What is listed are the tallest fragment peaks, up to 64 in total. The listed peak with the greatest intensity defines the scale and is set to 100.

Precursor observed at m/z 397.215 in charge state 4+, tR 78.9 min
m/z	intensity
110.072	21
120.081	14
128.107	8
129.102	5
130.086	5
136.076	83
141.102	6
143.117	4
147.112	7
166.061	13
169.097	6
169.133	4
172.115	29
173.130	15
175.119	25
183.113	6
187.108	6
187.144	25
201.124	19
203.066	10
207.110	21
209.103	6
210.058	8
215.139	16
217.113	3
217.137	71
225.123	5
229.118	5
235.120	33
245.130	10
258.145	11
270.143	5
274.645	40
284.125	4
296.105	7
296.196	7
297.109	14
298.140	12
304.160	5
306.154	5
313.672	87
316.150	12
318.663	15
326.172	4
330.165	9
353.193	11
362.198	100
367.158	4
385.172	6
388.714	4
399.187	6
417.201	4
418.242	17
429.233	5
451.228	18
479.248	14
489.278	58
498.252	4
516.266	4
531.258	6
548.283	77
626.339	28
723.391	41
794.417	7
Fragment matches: y6^2+ 362.20, y5^2+ 313.67, Y immonium 136.08, y4 489.28, y6 723.39, int PH 235.12, y5 626.34, int TL-CO 187.14, y1 175.12, H immonium 110.07, b2 201.12, y3 418.24, int TL 215.14, a2 173.13, y8^2+ 479.25, int LDS 316.15, int LDS-H2O 298.14, int DS 203.07, int TLD 330.17, b3-H2O 296.20, int AP-CO 141.10, int HA 209.10, b2-H2O 183.11, int AP 169.10, int APH 306.15, int LD 229.12, b4 429.23, b5 516.27, b5-H2O 498.25, int TLDS 417.20
ID: VTLDSLYAPHAGK(cm)R
Estimated confidence: likely

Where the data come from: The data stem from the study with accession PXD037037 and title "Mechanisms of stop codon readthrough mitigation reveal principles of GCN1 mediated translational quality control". Species in the dataset: Caenorhabditis elegans and Homo sapiens. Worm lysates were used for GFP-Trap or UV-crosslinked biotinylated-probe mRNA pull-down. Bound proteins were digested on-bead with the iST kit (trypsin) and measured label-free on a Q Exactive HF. Protease: trypsin. The instrument in this experiment was Q Exactive HF; ions were fragmented by HCD.